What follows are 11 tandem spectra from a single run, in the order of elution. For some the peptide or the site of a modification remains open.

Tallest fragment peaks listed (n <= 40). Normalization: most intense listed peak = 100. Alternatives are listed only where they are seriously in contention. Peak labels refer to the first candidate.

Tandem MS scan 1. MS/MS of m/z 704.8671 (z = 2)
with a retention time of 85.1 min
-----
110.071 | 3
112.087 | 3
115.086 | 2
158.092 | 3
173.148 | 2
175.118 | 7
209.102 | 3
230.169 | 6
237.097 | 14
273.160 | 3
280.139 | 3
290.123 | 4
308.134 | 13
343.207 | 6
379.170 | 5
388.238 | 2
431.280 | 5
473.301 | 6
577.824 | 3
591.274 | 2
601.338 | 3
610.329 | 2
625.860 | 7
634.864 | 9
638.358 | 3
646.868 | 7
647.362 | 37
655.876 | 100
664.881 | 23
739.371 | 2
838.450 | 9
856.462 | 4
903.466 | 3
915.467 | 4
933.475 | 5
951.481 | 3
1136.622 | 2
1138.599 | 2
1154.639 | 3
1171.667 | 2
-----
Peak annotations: 175.118: y1 +R | 601.338: y7 | 473.301: b2 +[TMT6plex]-SR | 158.092: y1-NH3 | 838.450: y10-H3PO4 | 1136.622: b11-H3PO4 | 655.876: parent-H3PO4++ | 112.087: immonium R-NH3 | 230.169: cleaved tag
Best match: [TMT6plex]-SRPAS[Phospho]ALGAGGR
Conf.: 0.70
Other contenders: [TMT6plex]-S[Phospho]RPASALGAGGR (0.20)
Too few site-determining ions to place the modification firmly.
Protein's organism: Chlamydomonas reinhardtii | Observed mass: 1407.720 Da

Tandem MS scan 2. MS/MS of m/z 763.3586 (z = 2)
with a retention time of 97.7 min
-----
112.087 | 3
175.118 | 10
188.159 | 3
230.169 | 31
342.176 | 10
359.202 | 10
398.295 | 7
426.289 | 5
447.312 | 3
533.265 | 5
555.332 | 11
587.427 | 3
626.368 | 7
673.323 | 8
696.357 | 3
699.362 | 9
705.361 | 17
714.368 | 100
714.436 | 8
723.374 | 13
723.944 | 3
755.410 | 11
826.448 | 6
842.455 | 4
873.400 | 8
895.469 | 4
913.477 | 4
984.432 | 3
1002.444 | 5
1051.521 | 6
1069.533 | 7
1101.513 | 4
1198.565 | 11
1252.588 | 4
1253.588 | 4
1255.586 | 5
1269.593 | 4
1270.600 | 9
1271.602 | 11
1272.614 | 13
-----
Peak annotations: 175.118: y1 +R | 359.202: y3 +PS | 426.289: b2 +[TMT6plex]-PV | 555.332: b3 +E | 626.368: b4 +A | 755.410: b5 +E | 826.448: b6 +A | 913.477: b7 +S | 342.176: y3-NH3 | 673.323: y7-H3PO4 | 873.400: y9-H3PO4 | 1002.444: y10-H3PO4 | 1101.513: y11-H3PO4 | 895.469: b7-H2O | 1069.533: b9-H3PO4 | 398.295: a2 | 714.368: parent-H3PO4++ | 112.087: immonium R-NH3 | 230.169: cleaved tag
Best match: [TMT6plex]-PVEAEASSS[Phospho]PSR
Conf.: 0.60
Other contenders: [TMT6plex]-PVEAEAS[Phospho]SSPSR (0.30); [TMT6plex]-PVEAEASS[Phospho]SPSR (0.10)
Too few site-determining ions to place the modification firmly.
Protein's organism: Chlamydomonas reinhardtii | Observed mass: 1524.703 Da

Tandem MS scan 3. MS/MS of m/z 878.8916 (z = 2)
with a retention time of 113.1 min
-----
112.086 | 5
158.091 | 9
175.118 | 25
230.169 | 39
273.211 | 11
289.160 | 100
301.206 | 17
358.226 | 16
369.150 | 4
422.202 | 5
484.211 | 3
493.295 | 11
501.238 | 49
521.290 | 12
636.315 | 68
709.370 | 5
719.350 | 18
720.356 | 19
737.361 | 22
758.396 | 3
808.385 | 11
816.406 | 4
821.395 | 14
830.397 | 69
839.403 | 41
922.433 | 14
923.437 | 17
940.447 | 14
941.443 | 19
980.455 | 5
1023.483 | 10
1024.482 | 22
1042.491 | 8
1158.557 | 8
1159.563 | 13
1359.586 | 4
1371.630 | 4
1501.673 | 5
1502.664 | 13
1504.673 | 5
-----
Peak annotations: 175.118: y1 +R | 289.160: y3 +GG | 501.238: y5 +PD | 301.206: b1 +[TMT6plex]-A | 358.226: b2 +G | 521.290: b3 +Y | 636.315: b4 +D | 737.361: b5 +T | 158.091: y1-NH3 | 484.211: y5-NH3 | 922.433: y10-H3PO4 | 1023.483: y11-H3PO4 | 719.350: b5-H2O | 816.406: b6-H2O | 1158.557: b10-H3PO4 | 273.211: a1 | 493.295: a3 | 709.370: a5 | 112.086: immonium R-NH3 | 230.169: cleaved tag
Best match: [TMT6plex]-AGYDTPPSGT[Phospho]PDGGR
Conf.: 0.65
Other contenders: [TMT6plex]-AGYDT[Phospho]PPSGTPDGGR (0.15); [TMT6plex]-AGYDTPPS[Phospho]GTPDGGR (0.15)
Too few site-determining ions to place the modification firmly.
Protein's organism: Chlamydomonas reinhardtii | Observed mass: 1755.769 Da

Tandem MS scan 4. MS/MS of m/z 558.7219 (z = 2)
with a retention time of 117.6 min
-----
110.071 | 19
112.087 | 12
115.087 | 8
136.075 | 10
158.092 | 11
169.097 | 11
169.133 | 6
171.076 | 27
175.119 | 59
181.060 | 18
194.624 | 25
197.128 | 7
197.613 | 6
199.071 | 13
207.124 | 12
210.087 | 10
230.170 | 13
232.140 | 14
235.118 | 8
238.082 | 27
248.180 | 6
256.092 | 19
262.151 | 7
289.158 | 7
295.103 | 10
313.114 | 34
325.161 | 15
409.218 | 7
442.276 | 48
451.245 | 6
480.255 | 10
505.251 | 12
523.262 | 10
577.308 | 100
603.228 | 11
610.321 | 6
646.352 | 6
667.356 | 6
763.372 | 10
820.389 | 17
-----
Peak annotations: 175.119: y1 +R | 262.151: y2 +S | 409.218: y3 +F | 480.255: y4 +A | 577.308: y5 +P | 289.158: y5++ | 763.372: y7 +GE | 820.389: y8 +G | 158.092: y1-NH3 | 199.071: b2-H3PO4 | 256.092: b3-H3PO4 | 313.114: b4-H3PO4 | 169.097: int. PA | 112.087: immonium R-NH3
Best match: [Acetyl]-SS[Phospho]GGEPAFSR
Conf.: 0.65
Other contenders: [Acetyl]-S[Phospho]SGGEPAFSR (0.35)
Too few site-determining ions to place the modification firmly.
Protein's organism: Chlamydomonas reinhardtii | Observed mass: 1115.429 Da

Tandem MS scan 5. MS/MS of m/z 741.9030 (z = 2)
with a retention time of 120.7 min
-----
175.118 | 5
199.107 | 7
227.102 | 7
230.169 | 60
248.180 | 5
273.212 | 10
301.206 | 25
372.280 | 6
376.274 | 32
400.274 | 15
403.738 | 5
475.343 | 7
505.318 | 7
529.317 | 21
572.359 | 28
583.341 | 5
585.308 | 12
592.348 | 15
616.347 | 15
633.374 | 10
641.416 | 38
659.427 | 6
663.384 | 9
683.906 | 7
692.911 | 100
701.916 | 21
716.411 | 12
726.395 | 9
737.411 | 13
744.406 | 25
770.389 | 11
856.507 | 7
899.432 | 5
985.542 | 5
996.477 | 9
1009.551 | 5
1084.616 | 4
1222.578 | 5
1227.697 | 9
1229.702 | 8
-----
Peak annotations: 376.274: y1 +K[TMT6plex] | 475.343: y2 +V | 301.206: b1 +[TMT6plex]-A | 400.274: b2 +V | 529.317: b3 +E | 616.347: b4 +S | 744.406: b5 +Q | 641.416: y4-H3PO4 | 856.507: y6-H3PO4 | 985.542: y7-H3PO4 | 1084.616: y8-H3PO4 | 726.395: b5-H2O | 1009.551: b8-H3PO4 | 273.212: a1 | 372.280: a2 | 716.411: a5 | 692.911: parent-H3PO4++ | 230.169: cleaved tag
Best match: [TMT6plex]-AVESQPS[Phospho]VK[TMT6plex]
Conf.: 0.99
Formula: C56[13C]8H110N13[15N]2O22P | Calculated monoisotopic mass: 1481.7897 Da | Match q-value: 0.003 | Protein's organism: Chlamydomonas reinhardtii | Observed mass: 1481.791 Da | Stretches of unproven order: P6-S7

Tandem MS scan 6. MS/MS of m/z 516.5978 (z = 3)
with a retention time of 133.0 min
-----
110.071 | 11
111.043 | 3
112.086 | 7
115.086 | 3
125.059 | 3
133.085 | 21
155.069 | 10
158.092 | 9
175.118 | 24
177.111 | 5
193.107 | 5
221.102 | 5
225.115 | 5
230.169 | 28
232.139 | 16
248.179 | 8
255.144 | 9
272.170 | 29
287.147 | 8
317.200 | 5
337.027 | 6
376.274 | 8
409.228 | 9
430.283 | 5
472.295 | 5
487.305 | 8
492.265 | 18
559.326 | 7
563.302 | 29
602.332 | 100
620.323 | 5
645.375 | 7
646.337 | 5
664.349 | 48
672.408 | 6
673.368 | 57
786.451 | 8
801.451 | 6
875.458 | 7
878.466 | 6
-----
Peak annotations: 175.118: y1 +R | 272.170: y2 +P | 409.228: y3 +H | 317.200: b1 +[TMT6plex]-S | 430.283: b2 +L | 487.305: b3 +G | 602.332: b4 +D | 673.368: b5 +A | 786.451: b6 +L | 158.092: y1-NH3 | 255.144: y2-NH3 | 492.265: y4-H3PO4 | 563.302: y5-H3PO4 | 664.349: y6-H3PO4 | 645.375: a5 | 110.071: immonium H | 112.086: immonium R-NH3 | 230.169: cleaved tag
Best match: [TMT6plex]-SLGDALTAT[Phospho]HPR
Conf.: 0.99
Formula: C60[13C]4H108N18[15N]O23P | Calculated monoisotopic mass: 1546.7708 Da | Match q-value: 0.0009 | Protein's organism: Chlamydomonas reinhardtii | Observed mass: 1546.772 Da | Stretches of unproven order: T7-T9

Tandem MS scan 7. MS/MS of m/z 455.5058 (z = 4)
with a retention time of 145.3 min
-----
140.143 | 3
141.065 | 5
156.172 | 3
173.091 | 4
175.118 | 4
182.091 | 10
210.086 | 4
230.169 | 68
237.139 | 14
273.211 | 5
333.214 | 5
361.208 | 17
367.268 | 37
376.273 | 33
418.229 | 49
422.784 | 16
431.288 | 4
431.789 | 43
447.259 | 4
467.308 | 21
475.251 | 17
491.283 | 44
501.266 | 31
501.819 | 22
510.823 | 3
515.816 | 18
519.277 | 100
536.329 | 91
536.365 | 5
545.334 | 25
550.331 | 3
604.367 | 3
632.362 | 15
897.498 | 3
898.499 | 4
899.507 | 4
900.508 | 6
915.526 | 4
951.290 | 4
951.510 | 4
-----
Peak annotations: 376.273: y1 +K[TMT6plex] | 367.268: y2++ +K[TMT6plex] | 431.789: y3++ +E | 467.308: y4++ +A | 361.208: b1 +[TMT6plex]-M | 418.229: b2 +G | 519.277: b3 +T | 632.362: b4 +L | 422.784: y3-H2O++ | 501.819: y5-H3PO4++ | 545.334: y6-H3PO4++ | 501.266: b3-H2O | 333.214: a1 | 491.283: a3 | 604.367: a4 | 230.169: cleaved tag
Best match: [TMT6plex]-MGTLSS[Phospho]AEK[TMT6plex]K[TMT6plex]
Conf.: 0.60
Other contenders: [TMT6plex]-MGTLS[Phospho]SAEK[TMT6plex]K[TMT6plex] (0.35)
Too few site-determining ions to place the modification firmly.
Protein's organism: Chlamydomonas reinhardtii | Observed mass: 1817.994 Da

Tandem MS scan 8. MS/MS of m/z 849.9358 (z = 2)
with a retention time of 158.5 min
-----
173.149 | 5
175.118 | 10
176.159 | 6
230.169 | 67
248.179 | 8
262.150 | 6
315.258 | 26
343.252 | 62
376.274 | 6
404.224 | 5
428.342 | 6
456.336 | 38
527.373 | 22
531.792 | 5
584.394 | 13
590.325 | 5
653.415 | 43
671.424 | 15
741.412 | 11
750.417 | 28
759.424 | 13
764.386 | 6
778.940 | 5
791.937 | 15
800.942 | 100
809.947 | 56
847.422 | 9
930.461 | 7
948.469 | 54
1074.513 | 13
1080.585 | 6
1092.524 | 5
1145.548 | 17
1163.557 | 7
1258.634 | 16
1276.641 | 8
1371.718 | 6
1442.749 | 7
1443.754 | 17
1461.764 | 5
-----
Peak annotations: 404.224: y4 | 590.325: y6 +SV | 764.386: y8 +SS | 948.469: y10 +PS | 343.252: b1 +[TMT6plex]-L | 456.336: b2 +L | 527.373: b3 +A | 584.394: b4 +G | 930.461: y10-H2O | 1074.513: y12-H3PO4 | 1145.548: y13-H3PO4 | 1258.634: y14-H3PO4 | 653.415: b5-H3PO4 | 741.412: b14-H3PO4++ | 315.258: a1 | 428.342: a2 | 800.942: parent-H3PO4++ | 230.169: cleaved tag
Best match: [TMT6plex]-LLAGS[Phospho]PSSSSVAGRT
Conf.: 0.85
Other contenders: [TMT6plex]-LLAGSPS[Phospho]SSSVAGRT (0.10)
Too few site-determining ions to place the modification firmly.
Formula: C65[13C]4H121N19[15N]O27P | Calculated monoisotopic mass: 1697.8552 Da | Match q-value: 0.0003 | Observed mass: 1697.857 Da | Stretches of unproven order: P6-S7, S10-V11, A12-T15

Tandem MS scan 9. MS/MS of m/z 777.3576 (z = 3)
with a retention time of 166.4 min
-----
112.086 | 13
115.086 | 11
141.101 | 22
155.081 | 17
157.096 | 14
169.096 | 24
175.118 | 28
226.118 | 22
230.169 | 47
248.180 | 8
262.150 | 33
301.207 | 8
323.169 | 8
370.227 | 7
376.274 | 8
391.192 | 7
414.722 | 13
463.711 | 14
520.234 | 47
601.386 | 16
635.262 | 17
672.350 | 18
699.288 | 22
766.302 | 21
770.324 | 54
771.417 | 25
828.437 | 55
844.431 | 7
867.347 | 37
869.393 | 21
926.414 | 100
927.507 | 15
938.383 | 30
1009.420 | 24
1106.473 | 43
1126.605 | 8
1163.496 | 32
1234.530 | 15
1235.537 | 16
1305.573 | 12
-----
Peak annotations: 175.118: y1 +R | 262.150: y2 +S | 391.192: y3 +E | 520.234: y4 +E | 635.262: y5 +D | 766.302: y6 +M | 867.347: y7 +T | 938.383: y8 +A | 1009.420: y9 +A | 1106.473: y10 +P | 1163.496: y11 +G | 1234.530: y12 +A | 1305.573: y13 +A | 301.207: b1 +[TMT6plex]-A | 699.288: b5 | 770.324: b6 +A | 869.393: b7 +V | 926.414: b8 +G | 370.227: b2-H3PO4 | 672.350: b6-H3PO4 | 771.417: b7-H3PO4 | 828.437: b8-H3PO4 | 927.507: b9-H3PO4 | 1126.605: b12-H3PO4 | 141.101: int. PA-CO | 155.081: int. GP | 157.096: int. VG | 169.096: int. PA | 226.118: int. AGP | 112.086: immonium R-NH3 | 230.169: cleaved tag | 1235.537: y12 isotope
Best match: [TMT6plex]-AS[Phospho]SSGAVGVAAGPAATMDEESR
Conf.: 0.60
Other contenders: [TMT6plex]-ASS[Phospho]SGAVGVAAGPAATMDEESR (0.25); [TMT6plex]-ASSS[Phospho]GAVGVAAGPAATMDEESR (0.10)
Too few site-determining ions to place the modification firmly.
Protein's organism: Chlamydomonas reinhardtii | Observed mass: 2329.051 Da

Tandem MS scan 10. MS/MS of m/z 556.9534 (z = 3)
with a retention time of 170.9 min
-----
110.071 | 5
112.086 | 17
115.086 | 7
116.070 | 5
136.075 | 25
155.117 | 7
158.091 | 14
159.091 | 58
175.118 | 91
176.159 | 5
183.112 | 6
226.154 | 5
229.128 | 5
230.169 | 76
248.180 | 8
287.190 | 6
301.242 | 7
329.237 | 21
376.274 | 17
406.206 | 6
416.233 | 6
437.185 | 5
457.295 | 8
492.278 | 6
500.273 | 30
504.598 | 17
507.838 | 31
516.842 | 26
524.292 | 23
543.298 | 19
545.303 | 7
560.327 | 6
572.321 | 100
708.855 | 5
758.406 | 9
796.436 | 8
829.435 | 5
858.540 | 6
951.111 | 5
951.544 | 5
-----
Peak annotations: 175.118: y1 +R | 560.327: y5 | 329.237: b1 +[TMT6plex]-V | 457.295: b2 +Q | 572.321: b3 +D | 758.406: b4 +W | 829.435: b5 +A | 158.091: y1-NH3 | 543.298: y5-NH3 | 500.273: y9-H3PO4++ | 301.242: a1 | 524.292: parent-H3PO4+++ | 112.086: immonium R-NH3 | 159.091: immonium W | 230.169: cleaved tag
Best match: [TMT6plex]-VQDWAS[Phospho]IAGTRR
Conf.: 0.98
Formula: C66[13C]4H115N21[15N]O23P | Calculated monoisotopic mass: 1667.8348 Da | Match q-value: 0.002 | Protein's organism: Chlamydomonas reinhardtii | Observed mass: 1667.838 Da | Stretches of unproven order: S6-I7, A8-R11

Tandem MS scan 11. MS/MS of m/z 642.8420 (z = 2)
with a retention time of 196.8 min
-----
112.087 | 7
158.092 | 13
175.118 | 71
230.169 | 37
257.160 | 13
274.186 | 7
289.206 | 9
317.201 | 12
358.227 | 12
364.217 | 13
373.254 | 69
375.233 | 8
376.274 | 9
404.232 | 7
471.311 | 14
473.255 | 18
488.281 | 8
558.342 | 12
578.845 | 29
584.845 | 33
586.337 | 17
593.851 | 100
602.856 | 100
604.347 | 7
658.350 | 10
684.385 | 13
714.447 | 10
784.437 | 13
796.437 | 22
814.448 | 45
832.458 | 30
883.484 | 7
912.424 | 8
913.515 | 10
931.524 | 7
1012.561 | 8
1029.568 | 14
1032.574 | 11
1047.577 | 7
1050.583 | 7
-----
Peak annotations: 175.118: y1 +R | 274.186: y2 +V | 373.254: y3 +V | 488.281: y4 +D | 714.447: y6 +LL | 317.201: b1 +[TMT6plex]-S | 404.232: b2 +S | 912.424: b6 | 158.092: y1-NH3 | 257.160: y2-NH3 | 473.255: b3-H3PO4 | 586.337: b4-H3PO4 | 814.448: b6-H3PO4 | 913.515: b7-H3PO4 | 289.206: a1 | 593.851: parent-H3PO4++ | 112.087: immonium R-NH3 | 230.169: cleaved tag
Best match: [TMT6plex]-SSS[Phospho]LLDVVR
Conf.: 0.98
Formula: C49[13C]4H95N13[15N]O20P | Calculated monoisotopic mass: 1283.6689 Da | Protein's organism: Chlamydomonas reinhardtii | Observed mass: 1283.669 Da | Stretches of unproven order: none

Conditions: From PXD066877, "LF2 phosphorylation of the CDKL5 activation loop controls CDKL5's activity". Species of origin: Chlamydomonas reinhardtii. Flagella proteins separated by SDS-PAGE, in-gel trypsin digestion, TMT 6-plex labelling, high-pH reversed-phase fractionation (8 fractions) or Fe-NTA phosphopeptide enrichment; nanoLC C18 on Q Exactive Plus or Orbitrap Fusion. The sample: method: TMT 6-plex, Q Exactive Plus. Proteins were cut into peptides with trypsin. Fragmentation | HCD.